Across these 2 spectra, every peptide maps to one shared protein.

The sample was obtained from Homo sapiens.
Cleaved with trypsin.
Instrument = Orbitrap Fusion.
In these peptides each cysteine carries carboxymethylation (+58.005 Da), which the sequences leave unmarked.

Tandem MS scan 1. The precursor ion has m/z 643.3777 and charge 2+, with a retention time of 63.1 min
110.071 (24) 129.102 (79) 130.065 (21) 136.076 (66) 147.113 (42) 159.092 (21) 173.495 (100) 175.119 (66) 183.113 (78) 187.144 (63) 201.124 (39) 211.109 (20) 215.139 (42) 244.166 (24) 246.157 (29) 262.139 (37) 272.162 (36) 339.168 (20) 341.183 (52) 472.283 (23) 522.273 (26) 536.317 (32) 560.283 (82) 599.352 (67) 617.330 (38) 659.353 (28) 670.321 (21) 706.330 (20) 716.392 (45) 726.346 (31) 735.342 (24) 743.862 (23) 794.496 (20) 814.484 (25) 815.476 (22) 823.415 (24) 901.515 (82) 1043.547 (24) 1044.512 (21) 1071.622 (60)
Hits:
1. TLGLSSKPIVDR (99%)
Peak identities:
* 175.119 = y1
* 599.352 = y5
* 814.484 = y7
* 901.515 = y8
* 1071.622 = y10
* 536.317 = y10^2+
* 215.139 = b2
* 272.162 = b3
* 472.283 = b5
* 187.144 = a2
* 244.166 = a3

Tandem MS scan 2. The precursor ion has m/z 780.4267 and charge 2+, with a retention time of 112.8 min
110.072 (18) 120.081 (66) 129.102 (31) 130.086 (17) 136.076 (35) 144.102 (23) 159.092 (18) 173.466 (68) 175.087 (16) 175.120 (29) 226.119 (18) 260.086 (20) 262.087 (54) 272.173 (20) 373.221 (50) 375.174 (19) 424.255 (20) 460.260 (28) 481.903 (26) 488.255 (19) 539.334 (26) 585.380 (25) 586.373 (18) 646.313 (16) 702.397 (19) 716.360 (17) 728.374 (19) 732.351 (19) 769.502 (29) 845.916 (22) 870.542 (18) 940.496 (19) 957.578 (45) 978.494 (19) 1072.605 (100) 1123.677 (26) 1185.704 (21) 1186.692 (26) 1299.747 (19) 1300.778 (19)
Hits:
1. GGM(+15.99)LLDSTALLVTPR (99%)
Peak identities:
* 175.120 = y1
* 272.173 = y2
* 373.221 = y3
* 585.380 = y5
* 769.502 = y7
* 870.542 = y8
* 957.578 = y9
* 1072.605 = y10
* 1185.704 = y11
* 262.087 = b3
* 375.174 = b4
* 488.255 = b5
* 424.255 = b5-64
* 460.260 = a5

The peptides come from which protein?
Synaptojanin-2 (SYNJ2, O15056).

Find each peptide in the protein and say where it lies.
TLGLSSKPIVDR (411-422), GGMLLDSTALLVTPR (498-512).

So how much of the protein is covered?
They cover 27 of 1496 residues (2%).